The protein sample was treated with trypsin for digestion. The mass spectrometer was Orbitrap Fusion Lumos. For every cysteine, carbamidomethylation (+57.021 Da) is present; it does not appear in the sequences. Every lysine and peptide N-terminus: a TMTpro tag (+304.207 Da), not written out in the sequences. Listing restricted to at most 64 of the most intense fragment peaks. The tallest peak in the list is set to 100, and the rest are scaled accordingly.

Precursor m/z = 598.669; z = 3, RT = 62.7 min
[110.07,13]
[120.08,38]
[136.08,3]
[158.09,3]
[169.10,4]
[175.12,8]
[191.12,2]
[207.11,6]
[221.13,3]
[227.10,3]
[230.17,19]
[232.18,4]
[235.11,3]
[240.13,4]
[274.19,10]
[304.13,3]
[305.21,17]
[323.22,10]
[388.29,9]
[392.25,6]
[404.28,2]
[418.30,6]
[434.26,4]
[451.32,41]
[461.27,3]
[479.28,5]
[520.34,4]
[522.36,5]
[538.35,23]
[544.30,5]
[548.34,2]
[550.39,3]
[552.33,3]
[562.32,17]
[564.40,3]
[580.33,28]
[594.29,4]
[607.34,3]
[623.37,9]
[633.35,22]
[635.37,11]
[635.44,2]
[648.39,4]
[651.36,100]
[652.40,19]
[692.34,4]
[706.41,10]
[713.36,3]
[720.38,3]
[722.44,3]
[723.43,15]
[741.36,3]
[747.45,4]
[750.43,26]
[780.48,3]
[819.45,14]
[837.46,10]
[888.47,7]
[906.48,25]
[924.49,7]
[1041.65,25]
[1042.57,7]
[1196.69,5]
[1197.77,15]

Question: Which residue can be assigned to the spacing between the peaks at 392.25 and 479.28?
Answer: Subtraction gives 87.03, which matches the residue mass of serine (S) (87.03).

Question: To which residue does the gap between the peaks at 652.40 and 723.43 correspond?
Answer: The match is alanine (A): gap 71.03, residue mass 71.04.

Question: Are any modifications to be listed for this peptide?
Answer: No modification to report.

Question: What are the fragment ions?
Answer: y(1) (451.32), y(2) (538.35), y(3) (652.40), y(4) (723.43), b(1) (392.25), b(2) (479.28), b(3) (580.33), b(4) (651.36), b(5) (750.43), b(6) (837.46), b(7) (924.49), y(2)-H2O (520.34), y(3)-NH3 (635.37), y(4)-NH3 (706.41), b(2)-H2O (461.27), b(3)-H2O (562.32), b(4)-H2O (633.35), b(6)-H2O (819.45), b(7)-H2O (906.48), a(3) (552.33), a(4) (623.37), a(5) (722.44), internal SF-CO (207.11), internal SF (235.11), imm. F (120.08), whole tag (305.21)

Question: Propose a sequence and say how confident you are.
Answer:
  SSTAVSSFANSK (very strong, 99%)

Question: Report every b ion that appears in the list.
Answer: b1, b2, b3, b4, b5, b6 and b7.